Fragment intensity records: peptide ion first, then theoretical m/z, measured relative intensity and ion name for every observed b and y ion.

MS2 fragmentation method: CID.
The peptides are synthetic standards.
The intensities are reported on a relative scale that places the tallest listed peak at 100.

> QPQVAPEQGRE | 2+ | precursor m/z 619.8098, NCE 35
```
(1013.501 2) = y9
(885.442 4) = y8
(878.437 1) = b8
(786.374 35) = y7
(750.378 1) = b7
(715.337 100) = y6
(555.781 1) = y10^2+
(546.283 1) = b10^2+
(524.283 2) = b5
(507.254 60) = y9^2+
(489.242 4) = y4
(453.246 1) = b4
(443.225 1) = y8^2+
(393.691 1) = y7^2+
(361.183 5) = y3
(358.172 2) = y6^2+
(354.177 1) = b3
(309.646 1) = y5^2+
(304.162 1) = y2
(226.119 1) = b2
```

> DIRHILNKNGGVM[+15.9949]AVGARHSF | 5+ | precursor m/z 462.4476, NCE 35
```
(1104.627 1) = b9
(1040.553 1) = y19^2+
(991.478 1) = y9
(990.584 1) = b8
(881.973 1) = b17^2+
(862.489 2) = b7
(846.454 1) = b16^2+
(844.442 1) = y8
(837.431 1) = y16^2+
(817.943 1) = b15^2+
(773.405 3) = y7
(768.409 8) = b14^2+
(748.446 3) = b6
(732.891 3) = b13^2+
(731.732 1) = y20^3+
(694.038 1) = y19^3+
(686.038 6) = b19^3+
(674.337 32) = y6
(659.820 12) = y13^2+
(659.373 12) = b12^2+
(642.004 3) = y18^3+
(640.351 7) = b18^3+
(635.362 10) = b5
(617.315 5) = y5
(609.839 8) = b11^2+
(602.798 13) = y12^2+
(596.318 12) = y17^3+
(588.318 5) = b17^3+
(581.328 3) = b10^2+
(564.638 7) = b16^3+
(558.623 48) = y16^3+
(552.817 17) = b9^2+
(546.278 100) = y4
(522.278 39) = b4
(520.928 52) = y15^3+
(512.609 35) = b14^3+
(496.243 27) = y9^2+
(495.796 27) = b8^2+
(488.930 9) = b13^3+
(440.216 99) = y13^3+
(439.918 99) = b12^3+
(431.748 9) = b7^2+
(422.725 13) = y8^2+
(402.201 12) = y12^3+
(387.888 6) = b10^3+
(387.206 6) = y7^2+
(385.219 4) = b3
(383.194 2) = y11^3+
(374.727 8) = b6^2+
(368.881 4) = b9^3+
(364.187 2) = y10^3+
(337.672 6) = y6^2+
(331.164 3) = y9^3+
(330.866 3) = b8^3+
(318.185 10) = b5^2+
(309.161 1) = y5^2+
(288.168 1) = b7^3+
(282.152 1) = y8^3+
(273.643 1) = y4^2+
(261.643 5) = b4^2+
(258.473 1) = y7^3+
(253.118 10) = y2
(250.154 1) = b6^3+
(229.118 5) = b2
(225.450 1) = y6^3+
(212.459 1) = b5^3+
(206.443 1) = y5^3+
(193.113 1) = b3^2+
(166.086 25) = y1
```

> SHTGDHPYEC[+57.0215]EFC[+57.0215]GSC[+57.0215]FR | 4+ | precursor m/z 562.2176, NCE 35
```
(1313.485 1) = b11
(1222.444 1) = y9
(1079.912 1) = y17^2+
(1036.372 1) = b17^2+
(1024.412 1) = b9
(1011.382 1) = y16^2+
(962.838 1) = b16^2+
(933.371 1) = y7
(895.369 1) = b8
(882.823 1) = b15^2+
(874.834 1) = y13^2+
(839.306 3) = b14^2+
(810.796 11) = b13^2+
(786.302 27) = y6
(730.780 58) = b12^2+
(720.277 1) = y17^3+
(691.250 2) = b17^3+
(676.247 1) = y10^2+
(674.591 1) = y16^3+
(657.246 100) = b11^2+
(642.228 2) = b16^3+
(635.253 1) = b6
(626.271 49) = y5
(611.726 3) = y9^2+
(592.725 5) = b10^2+
(588.884 7) = b15^3+
(583.559 2) = y13^3+
(569.250 6) = y4
(540.866 37) = b13^3+
(531.710 4) = y8^2+
(512.710 3) = b9^2+
(498.194 2) = b5
(487.523 47) = b12^3+
(482.218 9) = y3
(467.189 11) = y7^2+
(448.188 1) = b8^2+
(438.500 7) = b11^3+
(395.486 1) = b10^3+
(393.655 14) = y6^2+
(383.167 1) = b4
(342.142 1) = b9^3+
(326.146 1) = b3
(322.187 4) = y2
(318.130 1) = b6^2+
(313.639 5) = y5^2+
(299.128 1) = b8^3+
(285.129 2) = y4^2+
(249.601 1) = b5^2+
(241.613 1) = y3^2+
(225.098 1) = b2
(212.423 1) = b6^3+
(175.119 1) = y1
```

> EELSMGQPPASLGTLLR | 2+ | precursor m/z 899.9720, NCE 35
```
(1669.894 1) = y16
(1624.825 1) = b16
(1540.852 1) = y15
(1511.741 1) = b15
(1427.767 2) = y14
(1398.657 1) = b14
(1340.735 2) = y13
(1297.609 1) = b13
(1240.588 2) = b12
(1209.695 10) = y12
(1152.674 4) = y11
(1127.504 1) = b11
(1040.472 2) = b10
(1024.615 100) = y10
(969.435 1) = b9
(927.562 4) = y9
(872.382 1) = b8
(835.451 1) = y16^2+
(830.509 1) = y8
(775.329 20) = b7
(770.929 3) = y15^2+
(759.472 6) = y7
(714.387 2) = y14^2+
(672.440 2) = y6
(670.871 1) = y13^2+
(647.271 1) = b6
(605.351 1) = y12^2+
(590.249 2) = b5
(559.356 5) = y5
(512.811 2) = y10^2+
(502.335 1) = y4
(464.285 1) = y9^2+
(459.209 2) = b4
(415.758 1) = y8^2+
(401.287 1) = y3
(372.177 1) = b3
(288.203 1) = y2
(259.092 1) = b2
```

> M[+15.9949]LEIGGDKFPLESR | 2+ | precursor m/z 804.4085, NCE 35
```
(1460.774 1) = y13
(1433.698 2) = b13
(1347.690 24) = y12
(1346.666 21) = b12
(1218.648 40) = y11
(1217.623 3) = b11
(1105.564 94) = y10
(1104.539 1) = b10
(1048.542 25) = y9
(1007.487 27) = b9
(991.521 11) = y8
(876.494 51) = y7
(860.418 8) = b8
(748.399 55) = y6
(732.323 14) = b7
(730.891 7) = y13^2+
(717.353 1) = b13^2+
(674.349 31) = y12^2+
(617.296 1) = b6
(609.828 50) = y11^2+
(601.330 100) = y5
(560.275 2) = b5
(553.285 11) = y10^2+
(552.773 3) = b10^2+
(524.775 2) = y9^2+
(504.278 4) = y4
(504.247 4) = b9^2+
(503.253 7) = b4
(496.264 3) = y8^2+
(438.751 1) = y7^2+
(391.194 8) = y3
(390.169 31) = b3
(262.151 25) = y2
(261.127 10) = b2
```

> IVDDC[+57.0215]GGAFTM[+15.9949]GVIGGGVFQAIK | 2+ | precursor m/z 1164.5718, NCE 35
```
(1997.910 3) = b20
(1885.930 1) = y19
(1869.851 3) = b19
(1725.899 5) = y18
(1722.783 4) = b18
(1668.878 3) = y17
(1623.714 2) = b17
(1611.856 4) = y16
(1566.693 1) = b16
(1540.819 11) = y15
(1509.671 3) = b15
(1452.650 13) = b14
(1393.751 18) = y14
(1339.566 9) = b13
(1292.703 11) = y13
(1240.497 3) = b12
(1183.476 3) = b11
(1145.668 18) = y12
(1108.030 5) = y22^2+
(1088.646 3) = y11
(1058.495 6) = y21^2+
(1036.440 5) = b10
(1000.982 7) = y20^2+
(989.578 26) = y10
(943.469 5) = y19^2+
(935.393 7) = b9
(876.494 35) = y9
(863.453 2) = y18^2+
(819.472 7) = y8
(806.432 5) = y16^2+
(788.324 7) = b8
(762.451 3) = y7
(717.287 1) = b7
(705.429 38) = y6
(697.379 2) = y14^2+
(660.266 3) = b6
(606.361 7) = y5
(603.244 2) = b5
(573.338 5) = y12^2+
(459.293 100) = y4
(443.214 2) = b4
(331.234 3) = y3
```

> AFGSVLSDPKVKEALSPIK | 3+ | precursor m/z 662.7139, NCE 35
```
(1524.900 1) = y14
(1411.816 1) = y13
(1324.783 1) = y12
(1229.689 1) = b12
(1209.757 2) = y11
(1112.704 1) = y10
(1101.594 1) = b11
(1002.525 1) = b10
(984.609 1) = y9
(958.049 2) = y18^2+
(920.514 4) = b18^2+
(885.540 38) = y8
(884.514 100) = y17^2+
(874.430 1) = b9
(863.972 1) = b17^2+
(856.004 14) = y16^2+
(815.446 1) = b16^2+
(812.488 30) = y15^2+
(777.378 6) = b8
(771.930 1) = b15^2+
(762.953 69) = y14^2+
(757.445 4) = y7
(715.388 1) = b14^2+
(706.411 18) = y13^2+
(679.869 2) = b13^2+
(628.403 2) = y6
(615.348 1) = b12^2+
(605.382 35) = y11^2+
(575.319 2) = b6
(557.366 6) = y5
(551.301 1) = b11^2+
(492.808 1) = y9^2+
(462.235 2) = b5
(444.282 8) = y4
(443.274 1) = y8^2+
(379.226 1) = y7^2+
(363.166 2) = b4
(357.250 2) = y3
(279.186 1) = y5^2+
(276.134 2) = b3
(260.197 1) = y2
(219.113 3) = b2
```

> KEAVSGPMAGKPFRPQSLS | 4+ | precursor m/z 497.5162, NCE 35
```
(931.500 1) = y8
(928.456 1) = b10
(884.962 1) = b17^2+
(871.434 2) = b9
(865.456 1) = y17^2+
(841.446 1) = b16^2+
(834.447 1) = y7
(800.397 4) = b8
(780.404 2) = y15^2+
(777.417 2) = b15^2+
(736.888 1) = y14^2+
(708.377 10) = y13^2+
(687.378 2) = y6
(669.357 2) = b7
(659.850 32) = y12^2+
(650.840 7) = b13^2+
(620.321 4) = y18^3+
(594.330 30) = y11^2+
(572.304 43) = b6
(561.300 14) = b16^3+
(558.812 31) = y10^2+
(553.628 4) = y16^3+
(531.277 4) = y5
(530.301 2) = y9^2+
(528.779 6) = b11^2+
(520.605 9) = y15^3+
(518.613 1) = b15^3+
(515.282 11) = b5
(491.594 2) = y14^3+
(486.262 28) = b14^3+
(472.587 100) = y13^3+
(466.253 2) = y8^2+
(464.731 71) = b10^2+
(440.236 6) = y12^3+
(436.221 21) = b9^2+
(434.229 4) = b13^3+
(434.225 4) = y4
(428.250 14) = b4
(417.727 2) = y7^2+
(400.702 7) = b8^2+
(396.556 2) = y11^3+
(385.206 4) = b12^3+
(344.193 1) = y6^2+
(335.182 9) = b7^2+
(329.182 2) = b3
(306.166 1) = y3
(286.656 1) = b6^2+
(258.145 3) = b2
(219.134 2) = y2
(165.095 1) = b3^2+
```

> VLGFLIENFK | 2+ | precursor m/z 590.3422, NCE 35
```
(1080.609 4) = y9
(1033.572 3) = b9
(967.525 100) = y8
(910.503 11) = y7
(886.503 2) = b8
(772.460 8) = b7
(763.435 60) = y6
(650.351 57) = y5
(643.418 18) = b6
(540.808 12) = y9^2+
(537.267 32) = y4
(530.334 26) = b5
(484.266 5) = y8^2+
(455.755 1) = y7^2+
(417.250 18) = b4
(408.224 12) = y3
(382.221 1) = y6^2+
(325.679 1) = y5^2+
(294.181 3) = y2
(270.181 9) = b3
(213.160 20) = b2
```

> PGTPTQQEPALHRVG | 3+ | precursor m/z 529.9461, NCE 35
```
(1120.563 1) = b11
(1007.479 4) = b10
(1006.543 1) = y9
(936.442 1) = b9
(878.484 3) = y8
(839.389 14) = b8
(749.442 38) = y7
(745.889 26) = y14^2+
(717.378 24) = y13^2+
(710.347 7) = b7
(707.365 6) = b13^2+
(666.855 100) = y12^2+
(652.389 7) = y6
(629.315 5) = b12^2+
(618.328 11) = y11^2+
(582.288 10) = b6
(581.352 16) = y5
(567.804 4) = y10^2+
(503.775 8) = y9^2+
(468.268 23) = y4
(454.230 32) = b5
(439.746 3) = y8^2+
(375.224 62) = y7^2+
(353.182 5) = b4
(331.209 6) = y3
(326.698 2) = y6^2+
(291.180 7) = y5^2+
(256.129 12) = b3
(234.638 6) = y4^2+
(175.108 1) = y2
(155.081 2) = b2
```

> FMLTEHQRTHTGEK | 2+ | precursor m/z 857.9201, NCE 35
```
(1568.727 1) = b13
(1439.685 1) = b12
(1436.724 1) = y12
(1382.663 2) = b11
(1323.640 8) = y11
(1281.616 15) = b10
(1222.592 4) = y10
(1144.557 10) = b9
(1093.550 26) = y9
(1043.509 13) = b8
(956.491 14) = y8
(887.408 8) = b7
(828.432 22) = y7
(784.867 100) = b13^2+
(759.349 21) = b6
(720.346 9) = b12^2+
(718.866 17) = y12^2+
(691.835 6) = b11^2+
(672.331 12) = y6
(662.324 8) = y11^2+
(641.311 9) = b10^2+
(622.291 4) = b5
(611.800 2) = y10^2+
(571.283 10) = y5
(547.279 4) = y9^2+
(522.258 1) = b8^2+
(493.248 1) = b4
(478.749 1) = y8^2+
(444.208 12) = b7^2+
(434.225 11) = y4
(414.720 4) = y7^2+
(392.200 5) = b3
(333.177 7) = y3
(279.116 6) = b2
(276.155 1) = y2
```

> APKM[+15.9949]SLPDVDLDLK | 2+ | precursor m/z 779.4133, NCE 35
```
(1411.714 5) = b13
(1389.729 3) = y12
(1298.630 21) = b12
(1261.634 18) = y11
(1183.603 4) = b11
(1114.599 20) = y10
(1070.519 13) = b10
(1027.567 8) = y9
(955.492 5) = b9
(914.483 65) = y8
(856.423 9) = b8
(817.430 2) = y7
(743.895 14) = y13^2+
(741.396 1) = b7
(706.361 2) = b13^2+
(702.403 15) = y6
(695.368 100) = y12^2+
(649.818 4) = b12^2+
(644.344 26) = b6
(631.321 2) = y11^2+
(603.335 6) = y5
(592.305 1) = b11^2+
(535.763 1) = b10^2+
(531.260 5) = b5
(514.287 1) = y9^2+
(488.308 12) = y4
(478.250 1) = b9^2+
(457.745 1) = y8^2+
(444.228 3) = b4
(409.219 1) = y7^2+
(375.224 2) = y3
(371.202 1) = b7^2+
(297.192 4) = b3
(260.197 10) = y2
```

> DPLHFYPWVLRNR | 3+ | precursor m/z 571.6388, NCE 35
```
(1268.646 1) = b10
(1250.679 1) = y9
(1155.562 1) = b9
(1103.611 1) = y8
(1056.494 1) = b8
(940.548 1) = y7
(870.414 1) = b7
(843.495 1) = y6
(799.441 1) = y12^2+
(773.362 2) = b6
(769.899 1) = b12^2+
(750.915 14) = y11^2+
(712.877 1) = b11^2+
(694.373 100) = y10^2+
(657.415 1) = y5
(634.827 1) = b10^2+
(625.843 91) = y9^2+
(610.298 4) = b5
(558.347 1) = y4
(552.309 26) = y8^2+
(528.751 1) = b8^2+
(470.777 8) = y7^2+
(445.263 1) = y3
(422.251 1) = y6^2+
(387.184 1) = b6^2+
(329.211 1) = y5^2+
(326.171 4) = b3
(289.162 1) = y2
(232.119 1) = b4^2+
(223.135 1) = y3^2+
(213.087 2) = b2
(175.119 1) = y1
```